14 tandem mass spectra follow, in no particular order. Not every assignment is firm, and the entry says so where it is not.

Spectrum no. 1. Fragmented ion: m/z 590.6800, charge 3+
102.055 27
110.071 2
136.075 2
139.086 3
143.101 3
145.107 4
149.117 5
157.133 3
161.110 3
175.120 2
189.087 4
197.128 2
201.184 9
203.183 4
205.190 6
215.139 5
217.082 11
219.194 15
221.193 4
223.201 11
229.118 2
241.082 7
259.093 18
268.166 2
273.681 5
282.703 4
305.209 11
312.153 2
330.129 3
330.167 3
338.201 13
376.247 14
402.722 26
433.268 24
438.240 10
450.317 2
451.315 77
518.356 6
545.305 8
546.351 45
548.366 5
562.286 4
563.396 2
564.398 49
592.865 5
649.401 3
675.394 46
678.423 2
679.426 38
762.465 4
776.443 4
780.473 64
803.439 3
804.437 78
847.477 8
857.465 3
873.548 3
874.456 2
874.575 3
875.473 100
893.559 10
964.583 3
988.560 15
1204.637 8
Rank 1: (itraq8)-AGIEEAITDLK(itraq8) picked at isotope +2, confident, 99%
Mods: an iTRAQ 8-plex tag on the N-terminus and an iTRAQ 8-plex tag on K11
Bonds covered: 10 of 10
Measured neutral mass: 1769.018 Da (M+2 peak)
Assigned peaks: imm E = 102.055; internal-TD-CO = 189.087; internal-IT-H2O = 197.128; internal-IT = 215.139; internal-TD = 217.082; internal-DL = 229.118; internal-EE-H2O = 241.082; internal-EE = 259.093; y2++ = 282.703; intact tag = 305.209; internal-ITD-H2O = 312.153; internal-EEA = 330.129; internal-ITD = 330.167; b1 = 376.247; b2 = 433.268; y1 = 451.315; a3 = 518.356; b3 = 546.351; y2 = 564.398; b4 = 675.394; y3 = 679.426; y4-H2O = 762.465; a5 = 776.443; y4 = 780.473; b5 = 804.437; a6 = 847.477; b6-H2O = 857.465; b6 = 875.473; y5 = 893.559; y6 = 964.583; b7 = 988.560; b9 = 1204.637

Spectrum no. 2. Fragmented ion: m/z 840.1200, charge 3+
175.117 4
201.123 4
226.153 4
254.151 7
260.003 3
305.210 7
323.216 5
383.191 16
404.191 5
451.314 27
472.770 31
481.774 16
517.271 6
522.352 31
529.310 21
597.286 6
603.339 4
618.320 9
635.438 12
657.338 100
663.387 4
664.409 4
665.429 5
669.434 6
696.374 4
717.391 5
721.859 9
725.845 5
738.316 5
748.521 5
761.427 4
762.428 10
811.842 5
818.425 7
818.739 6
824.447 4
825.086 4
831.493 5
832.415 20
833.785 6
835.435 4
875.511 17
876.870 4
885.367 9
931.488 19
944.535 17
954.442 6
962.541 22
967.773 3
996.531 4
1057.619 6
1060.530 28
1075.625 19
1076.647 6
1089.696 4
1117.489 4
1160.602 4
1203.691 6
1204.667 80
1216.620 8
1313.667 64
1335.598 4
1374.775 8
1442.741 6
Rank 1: (itraq8)-QITN(deam)ISIEPGVEVDVTINDR picked at isotope +1, possible, 55% or (itraq8)-Q(deam)ITNISIEPGVEVDVTINDR picked at isotope +1, unlikely, 30%
Measured neutral mass: 2517.338 Da (M+1 peak)
Assigned peaks (first sequence): y1 = 175.117; internal-IS = 201.123; internal-PGV = 254.151; intact tag = 305.210; internal-EPGV = 383.191; y3 = 404.191; y4 = 517.271; internal-PGVEVD = 597.286; y5 = 618.320; y12++ = 657.338; y6 = 717.391; y13++ = 721.859; b4 = 762.428; y7 = 832.415; precursor-H2O+++ = 833.785; b5 = 875.511; y8 = 931.488; b6-H2O = 944.535; b6 = 962.541; b7-H2O = 1057.619; y9 = 1060.530; b7 = 1075.625; b8 = 1204.667; y11 = 1216.620; y12 = 1313.667; y13 = 1442.741

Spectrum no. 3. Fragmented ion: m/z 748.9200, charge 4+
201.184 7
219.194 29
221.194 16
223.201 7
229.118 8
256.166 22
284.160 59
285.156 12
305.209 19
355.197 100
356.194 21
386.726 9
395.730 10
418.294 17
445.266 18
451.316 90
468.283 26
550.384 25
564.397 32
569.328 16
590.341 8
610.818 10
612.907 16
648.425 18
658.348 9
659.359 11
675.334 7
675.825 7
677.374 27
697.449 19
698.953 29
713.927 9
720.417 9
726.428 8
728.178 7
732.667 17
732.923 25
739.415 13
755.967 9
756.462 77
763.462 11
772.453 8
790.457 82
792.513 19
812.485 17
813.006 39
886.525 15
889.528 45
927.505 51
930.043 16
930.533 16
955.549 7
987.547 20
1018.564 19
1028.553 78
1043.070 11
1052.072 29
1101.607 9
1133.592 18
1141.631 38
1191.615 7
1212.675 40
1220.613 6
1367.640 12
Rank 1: (itraq8)-IGDSLVEDSM(ox)IDTAK(itraq8)DLLK(itraq8) picked at isotope +1, confident, 99%
Mods: an iTRAQ 8-plex tag on the N-terminus, oxidation on M10, an iTRAQ 8-plex tag on K15 and an iTRAQ 8-plex tag on K19
Bonds covered: 16 of 18
Measured neutral mass: 2991.651 Da (M+1 peak)
Assigned peaks: internal-VE = 229.118; intact tag = 305.209; b1 = 418.294; y1 = 451.316; y2 = 564.397; b3 = 590.341; y5++ = 612.907; y6++ = 648.425; b4-H2O = 659.359; b4 = 677.374; y7++ = 698.953; internal-DTAK(itraq8) = 720.417; precursor-CH4SO++++ = 732.667; precursor-CH4SO++++ iso1 = 732.923; y8++ = 756.462; b5-H2O = 772.453; b5 = 790.457; y4 = 792.513; y9++ = 813.006; y10++ = 886.525; b6 = 889.528; y11++ = 930.043; y12-CH4SO++ = 955.549; y12++ = 987.547; b7 = 1018.564; y13-H2O++ = 1043.070; y13++ = 1052.072; y14++ = 1101.607; b8 = 1133.592; b9 = 1220.613; b10 = 1367.640

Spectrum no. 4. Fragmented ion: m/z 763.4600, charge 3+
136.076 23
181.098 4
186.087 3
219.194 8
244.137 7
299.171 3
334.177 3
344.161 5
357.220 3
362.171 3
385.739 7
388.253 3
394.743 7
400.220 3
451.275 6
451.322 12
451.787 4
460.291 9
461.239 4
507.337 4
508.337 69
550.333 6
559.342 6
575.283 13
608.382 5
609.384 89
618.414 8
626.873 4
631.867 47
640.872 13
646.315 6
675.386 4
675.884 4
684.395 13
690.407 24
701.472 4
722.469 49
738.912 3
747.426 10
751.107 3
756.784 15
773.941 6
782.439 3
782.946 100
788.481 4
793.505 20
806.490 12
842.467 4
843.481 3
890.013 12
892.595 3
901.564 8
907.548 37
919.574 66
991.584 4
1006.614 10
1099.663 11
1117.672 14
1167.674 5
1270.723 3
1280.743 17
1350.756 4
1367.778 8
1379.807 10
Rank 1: (itraq8)-TLVSTLPTYVNALTGK(itraq8) picked at isotope +2, confident, 99%
Mods: an iTRAQ 8-plex tag on the N-terminus and an iTRAQ 8-plex tag on K16
Bonds covered: 12 of 15
Measured neutral mass: 2287.358 Da (M+2 peak)
Assigned peaks: imm Y = 136.076; internal-NA = 186.087; internal-NAL = 299.171; internal-PTY-H2O = 344.161; internal-PTY = 362.171; y5-H2O++ = 388.253; internal-NALT = 400.220; y1 = 451.322; internal-PTYV = 461.239; y2 = 508.337; internal-PTYVN = 575.283; y3 = 609.384; b3 = 618.414; internal-PTYVNA = 646.315; y10-H2O++ = 675.386; y10-NH3++ = 675.884; y10++ = 684.395; y4 = 722.469; precursor-H2O+++ = 756.784; y12-NH3++ = 782.946; b5-H2O = 788.481; y5 = 793.505; b5 = 806.490; b6-H2O = 901.564; y6 = 907.548; b6 = 919.574; y7 = 1006.614; b8-H2O = 1099.663; b8 = 1117.672; y9 = 1270.723; b9 = 1280.743; y10-NH3 = 1350.756; y10 = 1367.778; b10 = 1379.807

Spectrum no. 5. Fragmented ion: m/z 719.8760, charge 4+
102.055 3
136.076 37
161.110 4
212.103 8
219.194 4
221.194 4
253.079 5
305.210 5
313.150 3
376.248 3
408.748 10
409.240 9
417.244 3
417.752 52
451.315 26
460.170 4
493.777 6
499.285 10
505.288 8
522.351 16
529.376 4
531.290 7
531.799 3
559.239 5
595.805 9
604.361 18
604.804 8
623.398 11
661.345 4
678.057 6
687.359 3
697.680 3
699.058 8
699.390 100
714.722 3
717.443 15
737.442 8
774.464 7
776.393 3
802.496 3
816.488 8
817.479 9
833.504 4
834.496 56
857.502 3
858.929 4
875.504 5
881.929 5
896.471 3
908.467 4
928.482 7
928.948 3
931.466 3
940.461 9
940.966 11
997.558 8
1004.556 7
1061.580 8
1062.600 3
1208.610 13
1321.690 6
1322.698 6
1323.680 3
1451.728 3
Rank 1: (itraq8)-AEVLGTEGM(ox)IQTDN(deam)VYPNTAK(itraq8), possible, 45% or (itraq8)-AEVLGTEGM(ox)IQ(deam)TDNVYPNTAK(itraq8), unlikely, 30% or (itraq8)-AEVLGTEGM(ox)IQTDNVYPNTAK(itraq8) picked at isotope +1, unlikely, 15%
Either deamidation, or the instrument picked a heavier isotope.
Measured neutral mass: 2875.475 Da
Assigned peaks (first sequence): imm E = 102.055; imm Y = 136.076; internal-PN = 212.103; intact tag = 305.210; internal-PNT = 313.150; b1 = 376.248; y5-H2O++ = 408.748; y5-NH3++ = 409.240; y5++ = 417.752; y1 = 451.315; y6++ = 499.285; b2 = 505.288; y2 = 522.351; b3 = 604.361; y3 = 623.398; b4 = 717.443; y4 = 737.442; b5 = 774.464; y5-H2O = 816.488; y5-NH3 = 817.479; y5 = 834.496; b6-H2O = 857.502; b6 = 875.504; y13++ = 908.467; y6 = 997.558; b7 = 1004.556; b8 = 1061.580; b9 = 1208.610; b10 = 1321.690; b10 iso1 = 1322.698

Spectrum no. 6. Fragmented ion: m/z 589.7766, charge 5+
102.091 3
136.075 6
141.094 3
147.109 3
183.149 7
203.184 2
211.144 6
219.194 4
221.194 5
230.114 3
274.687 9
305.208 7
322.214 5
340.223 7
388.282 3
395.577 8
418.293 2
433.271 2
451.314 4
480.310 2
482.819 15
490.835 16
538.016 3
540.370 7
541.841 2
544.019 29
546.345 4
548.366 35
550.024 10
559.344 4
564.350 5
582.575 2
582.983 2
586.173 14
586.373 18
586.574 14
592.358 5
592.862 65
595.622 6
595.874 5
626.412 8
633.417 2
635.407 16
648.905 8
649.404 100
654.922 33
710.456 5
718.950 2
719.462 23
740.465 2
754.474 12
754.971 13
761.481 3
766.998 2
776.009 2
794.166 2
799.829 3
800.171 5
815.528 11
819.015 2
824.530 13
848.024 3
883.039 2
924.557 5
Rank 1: no confident match
Measured neutral mass: 2943.847 Da

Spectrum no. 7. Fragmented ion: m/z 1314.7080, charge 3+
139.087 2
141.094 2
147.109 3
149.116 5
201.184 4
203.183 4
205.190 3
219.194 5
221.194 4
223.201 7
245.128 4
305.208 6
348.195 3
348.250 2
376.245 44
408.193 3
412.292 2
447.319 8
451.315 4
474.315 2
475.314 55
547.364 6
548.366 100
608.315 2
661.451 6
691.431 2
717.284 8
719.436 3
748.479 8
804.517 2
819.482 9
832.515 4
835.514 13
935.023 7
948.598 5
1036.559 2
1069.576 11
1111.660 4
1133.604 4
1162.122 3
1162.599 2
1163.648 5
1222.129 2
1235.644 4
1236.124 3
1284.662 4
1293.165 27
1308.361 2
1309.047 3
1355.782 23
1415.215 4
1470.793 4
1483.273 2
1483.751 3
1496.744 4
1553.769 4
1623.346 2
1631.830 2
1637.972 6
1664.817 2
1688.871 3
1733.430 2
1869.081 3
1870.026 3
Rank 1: (itraq8)-AVPFLPRPINLDGSSPGDQGFDPFYLSSIPK(itraq8) picked at isotope +2, confident, 99%
Mods: an iTRAQ 8-plex tag on the N-terminus and an iTRAQ 8-plex tag on K31
Bonds covered: 18 of 30
Measured neutral mass: 3941.102 Da (M+2 peak)
Assigned peaks: internal-PF = 245.128; intact tag = 305.208; a1 = 348.250; b1 = 376.245; a2 = 447.319; y1 = 451.315; b2 = 475.314; y2 = 548.366; y3 = 661.451; b4 = 719.436; y4 = 748.479; b12++ = 819.482; b5 = 832.515; y5 = 835.514; b15++ = 935.023; y6 = 948.598; b18++ = 1069.576; y7 = 1111.660; b19++ = 1133.604; b20++ = 1162.122; b21++ = 1235.644; b22-NH3++ = 1284.662; b22++ = 1293.165; precursor-NH3+++ = 1308.361; y9 = 1355.782; b24++ = 1415.215; y10 = 1470.793; b25++ = 1496.744; b28-NH3++ = 1631.830; b12 = 1637.972

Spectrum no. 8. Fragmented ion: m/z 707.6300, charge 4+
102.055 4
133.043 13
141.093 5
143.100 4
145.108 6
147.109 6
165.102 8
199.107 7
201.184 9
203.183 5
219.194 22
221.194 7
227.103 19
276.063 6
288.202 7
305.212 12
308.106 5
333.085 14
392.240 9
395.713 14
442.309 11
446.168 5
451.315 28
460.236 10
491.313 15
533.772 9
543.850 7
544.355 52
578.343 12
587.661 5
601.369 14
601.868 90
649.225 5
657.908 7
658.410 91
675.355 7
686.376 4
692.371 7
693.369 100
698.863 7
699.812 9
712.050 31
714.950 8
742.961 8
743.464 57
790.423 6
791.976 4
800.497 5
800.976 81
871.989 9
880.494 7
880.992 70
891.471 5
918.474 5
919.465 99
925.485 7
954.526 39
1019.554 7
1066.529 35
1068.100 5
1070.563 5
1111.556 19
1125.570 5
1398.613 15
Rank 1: (itraq8)-SVSDPEFC(cam)DGLIDGFK(itraq8)K(itraq8) picked at isotope +1, confident, 99%
Mods: an iTRAQ 8-plex tag on the N-terminus, carbamidomethylation on C8, an iTRAQ 8-plex tag on K16 and an iTRAQ 8-plex tag on K17
Bonds covered: 15 of 16
Measured neutral mass: 2826.491 Da (M+1 peak)
Assigned peaks: imm E = 102.055; imm C(cam) = 133.043; internal-PE-CO = 199.107; internal-PE = 227.103; internal-C(cam)D = 276.063; intact tag = 305.212; internal-FC(cam) = 308.106; internal-C(cam)DG = 333.085; b1 = 392.240; y2++ = 442.309; internal-C(cam)DGL = 446.168; y1 = 451.315; b2 = 491.313; y4++ = 544.355; b3 = 578.343; y10+++ = 587.661; y5++ = 601.868; internal-PEFC(cam)D = 649.225; y6++ = 658.410; b4-H2O = 675.355; b4 = 693.369; y13+++ = 712.050; y7++ = 714.950; y8++ = 743.464; b5 = 790.423; y9-H2O++ = 791.976; y9++ = 800.976; y10-H2O++ = 871.989; y10++ = 880.992; a6 = 891.471; b6 = 919.465; y11++ = 954.526; b7 = 1066.529; b10 = 1398.613

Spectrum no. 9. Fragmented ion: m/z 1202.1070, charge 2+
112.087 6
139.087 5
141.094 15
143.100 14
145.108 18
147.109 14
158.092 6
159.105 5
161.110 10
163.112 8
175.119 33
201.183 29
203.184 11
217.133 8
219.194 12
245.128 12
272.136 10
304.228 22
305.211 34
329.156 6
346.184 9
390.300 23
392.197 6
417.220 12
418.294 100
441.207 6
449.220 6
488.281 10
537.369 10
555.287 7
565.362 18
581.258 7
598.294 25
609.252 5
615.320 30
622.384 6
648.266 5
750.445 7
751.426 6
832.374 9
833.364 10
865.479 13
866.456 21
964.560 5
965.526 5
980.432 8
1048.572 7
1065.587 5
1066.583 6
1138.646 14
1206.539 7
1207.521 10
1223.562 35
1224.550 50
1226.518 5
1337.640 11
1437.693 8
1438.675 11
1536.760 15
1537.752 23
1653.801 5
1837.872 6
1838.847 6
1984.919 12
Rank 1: (itraq8)-IFGQ(deam)DVTLPFFGC(cam)PTAGNR picked at isotope +1, probable, 90%
Mods: an iTRAQ 8-plex tag on the N-terminus, deamidation on Q4 and carbamidomethylation on C13
Bonds covered: 13 of 18
Measured neutral mass: 2402.199 Da (M+1 peak)
Assigned peaks: imm R-NH3 = 112.087; y1-NH3 = 158.092; y1 = 175.119; internal-PF-CO = 217.133; internal-PF = 245.128; y2-NH3 = 272.136; intact tag = 305.211; y3-NH3 = 329.156; y3 = 346.184; a1 = 390.300; internal-PFF = 392.197; y4 = 417.220; b1 = 418.294; internal-PTAGN = 441.207; internal-PFFG = 449.220; a2 = 537.369; b2 = 565.362; y6-NH3 = 598.294; internal-PFFGC(cam) = 609.252; y6 = 615.320; b3 = 622.384; b4 = 751.426; y8 = 832.374; b5 = 866.456; b6 = 965.526; b7-H2O = 1048.572; b7 = 1066.583; y11-NH3 = 1206.539; y11 = 1223.562; y13 = 1437.693; y14 = 1536.760; y14 iso1 = 1537.752; y17 = 1837.872; y18 = 1984.919

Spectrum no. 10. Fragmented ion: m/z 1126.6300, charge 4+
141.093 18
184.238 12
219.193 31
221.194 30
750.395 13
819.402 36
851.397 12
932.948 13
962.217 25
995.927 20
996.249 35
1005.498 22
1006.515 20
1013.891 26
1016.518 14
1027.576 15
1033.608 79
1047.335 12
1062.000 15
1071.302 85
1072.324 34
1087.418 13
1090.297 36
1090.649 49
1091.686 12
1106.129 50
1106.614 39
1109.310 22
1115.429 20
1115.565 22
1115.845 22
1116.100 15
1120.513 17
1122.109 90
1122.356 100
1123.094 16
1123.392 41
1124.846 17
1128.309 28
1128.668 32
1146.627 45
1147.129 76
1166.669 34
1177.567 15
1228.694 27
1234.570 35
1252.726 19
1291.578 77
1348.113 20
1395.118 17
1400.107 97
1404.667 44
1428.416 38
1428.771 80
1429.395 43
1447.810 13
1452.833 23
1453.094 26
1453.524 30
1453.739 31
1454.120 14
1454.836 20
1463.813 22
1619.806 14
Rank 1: (itraq8)-GTFDLVNILADLSK(itraq8)DK(itraq8)GAITIIGGGDSVAATEQSGR picked at isotope +1, possible, 50% or (itraq8)-GTFDLVN(deam)ILADLSK(itraq8)DK(itraq8)GAITIIGGGDSVAATEQSGR, unlikely, 5%
Either deamidation, or the instrument picked a heavier isotope.
Measured neutral mass: 4502.491 Da (M+1 peak)
Assigned peaks (first sequence): y8 = 819.402; b19+++ = 962.217; b20+++ = 995.927; y10 = 1005.498; y25+++ = 1013.891; b21+++ = 1033.608; b22+++ = 1071.302; b23+++ = 1090.297; b15++ = 1106.129; b24+++ = 1109.310; y11 = 1120.513; precursor-NH3++++ = 1122.109; precursor-NH3++++ iso1 = 1122.356; b25+++ = 1128.309; y21++ = 1146.627; y21++ iso1 = 1147.129; b26+++ = 1166.669; y12 = 1177.567; b28+++ = 1228.694; y13 = 1234.570; y14 = 1291.578; y15 = 1404.667; b11 = 1463.813

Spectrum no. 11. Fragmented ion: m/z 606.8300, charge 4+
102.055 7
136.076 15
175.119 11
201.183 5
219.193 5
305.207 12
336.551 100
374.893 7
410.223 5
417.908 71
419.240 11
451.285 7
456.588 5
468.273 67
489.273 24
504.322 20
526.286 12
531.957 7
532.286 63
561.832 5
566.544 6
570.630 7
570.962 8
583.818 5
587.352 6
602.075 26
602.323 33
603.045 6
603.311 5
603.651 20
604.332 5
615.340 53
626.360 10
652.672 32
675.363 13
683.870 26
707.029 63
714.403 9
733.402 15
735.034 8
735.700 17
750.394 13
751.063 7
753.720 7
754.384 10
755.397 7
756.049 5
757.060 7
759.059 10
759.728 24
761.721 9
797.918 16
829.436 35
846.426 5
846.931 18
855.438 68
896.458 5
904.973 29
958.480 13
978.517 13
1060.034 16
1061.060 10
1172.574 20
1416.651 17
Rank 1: (itraq8)-YFVDEVDEDK(itraq8)RPFR picked at isotope +1, confident, 99%
Mods: an iTRAQ 8-plex tag on the N-terminus and an iTRAQ 8-plex tag on K10
Bonds covered: 11 of 13
Measured neutral mass: 2423.291 Da (M+1 peak)
Assigned peaks: imm E = 102.055; imm Y = 136.076; y1 = 175.119; y5+++ = 336.551; y6+++ = 374.893; y7+++ = 417.908; y3 = 419.240; b1 = 468.273; y9+++ = 489.273; y5++ = 504.322; y10+++ = 532.286; y6++ = 561.832; y11+++ = 570.630; y11+++ iso1 = 570.962; a2 = 587.352; precursor-H2O++++ = 602.075; precursor-NH3++++ = 602.323; y12+++ = 603.651; b2 = 615.340; y7++ = 626.360; y13+++ = 652.672; y8-NH3++ = 675.363; y8++ = 683.870; b3 = 714.403; y9++ = 733.402; b13+++ = 750.394; y10++ = 797.918; b4 = 829.436; y11-H2O++ = 846.426; y11-NH3++ = 846.931; y11++ = 855.438; y12-NH3++ = 896.458; y12++ = 904.973; b5 = 958.480; y13++ = 978.517; b7 = 1172.574; b9 = 1416.651

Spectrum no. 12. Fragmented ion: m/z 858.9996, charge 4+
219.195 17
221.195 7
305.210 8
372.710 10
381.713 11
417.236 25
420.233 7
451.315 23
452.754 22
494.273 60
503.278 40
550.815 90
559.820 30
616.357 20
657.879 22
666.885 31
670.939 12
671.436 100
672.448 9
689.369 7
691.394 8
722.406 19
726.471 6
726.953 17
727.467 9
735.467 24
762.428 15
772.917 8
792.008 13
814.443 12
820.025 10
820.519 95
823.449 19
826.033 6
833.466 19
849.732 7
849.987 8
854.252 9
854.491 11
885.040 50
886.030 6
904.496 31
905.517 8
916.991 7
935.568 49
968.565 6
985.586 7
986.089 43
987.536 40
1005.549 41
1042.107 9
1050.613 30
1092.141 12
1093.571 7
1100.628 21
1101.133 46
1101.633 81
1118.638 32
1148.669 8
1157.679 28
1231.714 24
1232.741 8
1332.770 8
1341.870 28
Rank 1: (itraq8)-DIGTAAATILTQ(deam)TTEGLQPFLTK(itraq8)K(itraq8) picked at isotope +1, probable, 85%
Mods: an iTRAQ 8-plex tag on the N-terminus, deamidation on Q12, an iTRAQ 8-plex tag on K23 and an iTRAQ 8-plex tag on K24
Bonds covered: 17 of 23
Measured neutral mass: 3431.969 Da (M+1 peak)
Assigned peaks: intact tag = 305.210; b1 = 420.233; y1 = 451.315; y6++ = 671.436; b4 = 691.394; y7-H2O++ = 726.471; y7-NH3++ = 726.953; y7++ = 735.467; b5 = 762.428; y8++ = 792.008; y9++ = 820.519; b6 = 833.466; precursor-H2O++++ = 854.252; precursor-NH3++++ = 854.491; y10++ = 885.040; b7 = 904.496; y11++ = 935.568; y12++ = 986.089; b8-H2O = 987.536; b8 = 1005.549; y13-NH3++ = 1042.107; y13++ = 1050.613; y14-H2O++ = 1092.141; b9-H2O = 1100.628; y14++ = 1101.133; y14++ iso1 = 1101.633; b9 = 1118.638; y15-H2O++ = 1148.669; y15++ = 1157.679; b10 = 1231.714; b11 = 1332.770; y6 = 1341.870

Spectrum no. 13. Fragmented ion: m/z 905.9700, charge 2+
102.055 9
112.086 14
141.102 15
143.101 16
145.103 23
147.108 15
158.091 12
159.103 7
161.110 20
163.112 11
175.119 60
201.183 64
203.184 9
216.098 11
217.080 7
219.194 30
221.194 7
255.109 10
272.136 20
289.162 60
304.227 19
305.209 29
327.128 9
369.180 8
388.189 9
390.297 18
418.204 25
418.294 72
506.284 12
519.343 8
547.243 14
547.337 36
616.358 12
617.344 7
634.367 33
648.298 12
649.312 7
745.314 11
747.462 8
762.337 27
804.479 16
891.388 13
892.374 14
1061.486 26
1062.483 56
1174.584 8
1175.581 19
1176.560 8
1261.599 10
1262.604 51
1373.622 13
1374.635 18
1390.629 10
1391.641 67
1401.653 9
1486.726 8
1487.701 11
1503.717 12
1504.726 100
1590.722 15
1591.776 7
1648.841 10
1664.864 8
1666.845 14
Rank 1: (itraq8)-LESIGLENTEENR picked at isotope +3, confident, 99%
Mods: an iTRAQ 8-plex tag on the N-terminus
Bonds covered: 12 of 12
Measured neutral mass: 1809.925 Da (M+3 peak)
Assigned peaks: imm E = 102.055; imm R-NH3 = 112.086; y1-NH3 = 158.091; y1 = 175.119; y2-NH3 = 272.136; y2 = 289.162; a1 = 390.297; y3 = 418.204; b1 = 418.294; a2 = 519.343; y4 = 547.243; b2 = 547.337; b3-H2O = 616.358; b3 = 634.367; y5 = 648.298; y6-NH3 = 745.314; b4 = 747.462; y6 = 762.337; b5 = 804.479; y7 = 891.388; y9 = 1061.486; y9 iso1 = 1062.483; y10 = 1174.584; y10 iso1 = 1175.581; y11 = 1261.599; y11 iso1 = 1262.604; y12-NH3 = 1373.622; y12-NH3 iso1 = 1374.635; y12 = 1390.629; y12 iso1 = 1391.641

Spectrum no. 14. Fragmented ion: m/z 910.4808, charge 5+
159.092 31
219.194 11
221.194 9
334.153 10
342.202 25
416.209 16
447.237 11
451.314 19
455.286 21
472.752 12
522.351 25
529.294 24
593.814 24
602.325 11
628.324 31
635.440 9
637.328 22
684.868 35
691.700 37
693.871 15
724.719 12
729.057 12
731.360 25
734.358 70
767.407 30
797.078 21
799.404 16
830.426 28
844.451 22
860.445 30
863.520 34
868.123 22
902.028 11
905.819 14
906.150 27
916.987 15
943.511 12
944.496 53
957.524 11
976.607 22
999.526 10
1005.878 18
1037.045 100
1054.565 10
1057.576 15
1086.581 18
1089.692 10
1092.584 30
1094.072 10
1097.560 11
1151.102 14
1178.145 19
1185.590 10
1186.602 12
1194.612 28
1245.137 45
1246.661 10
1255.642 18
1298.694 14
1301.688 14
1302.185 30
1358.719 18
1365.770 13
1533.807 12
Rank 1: (itraq8)-AGDGEPLLESLFWLLLTSEVPTK(itraq8)EQADSLTADLHSR picked at isotope +1, probable, 90%
Mods: an iTRAQ 8-plex tag on the N-terminus and an iTRAQ 8-plex tag on K23
Bonds covered: 16 of 35
Measured neutral mass: 4547.368 Da (M+1 peak)
Assigned peaks: imm W = 159.092; internal-FW = 334.153; internal-LFW = 447.237; y16+++ = 691.700; y17+++ = 724.719; b5 = 734.358; y7 = 799.404; y20+++ = 830.426; y21+++ = 868.123; y22+++ = 905.819; y22+++ iso1 = 906.150; y23+++ = 943.511; b7 = 944.496; y9 = 999.526; y16++ = 1037.045; y25+++ = 1054.565; b8 = 1057.576; y17++ = 1086.581; y18++ = 1151.102; y11 = 1185.590; y11 iso1 = 1186.602; y19++ = 1194.612; y20++ = 1245.137; b10-H2O = 1255.642; y21++ = 1301.688; y21++ iso1 = 1302.185; b12 = 1533.807

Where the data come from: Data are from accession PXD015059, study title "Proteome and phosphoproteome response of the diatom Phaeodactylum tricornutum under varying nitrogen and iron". The biological source of the sample is Phaeodactylum tricornutum. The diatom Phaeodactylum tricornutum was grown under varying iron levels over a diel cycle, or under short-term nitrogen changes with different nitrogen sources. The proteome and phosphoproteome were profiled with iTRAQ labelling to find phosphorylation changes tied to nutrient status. Cleaved with trypsin. The peptides were measured on LTQ Orbitrap Velos.